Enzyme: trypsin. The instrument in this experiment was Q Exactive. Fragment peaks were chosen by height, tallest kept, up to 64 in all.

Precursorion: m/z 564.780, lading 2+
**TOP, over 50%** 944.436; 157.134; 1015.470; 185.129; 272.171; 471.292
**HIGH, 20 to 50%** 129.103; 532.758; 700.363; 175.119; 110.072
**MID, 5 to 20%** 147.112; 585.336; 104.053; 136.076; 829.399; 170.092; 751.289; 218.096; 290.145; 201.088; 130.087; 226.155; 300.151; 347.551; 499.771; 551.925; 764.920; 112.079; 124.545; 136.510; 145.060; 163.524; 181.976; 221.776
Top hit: IADEDNPNLK
Estimated confidence: 0.99
Not ruled out: n/a
Mods: none; Calculated monoisotopic mass: 1127.5459 Da; Order not shown by the fragments: P7-L9
Peak identities: y1-H2O (129.10), y1-NH3 (130.09), y1 (147.11), a2 (157.13), b2 (185.13), b3 (300.15), y4 (471.29), y5 (585.34), y6 (700.36), y7 (829.40), y8 (944.44), y9 (1015.47)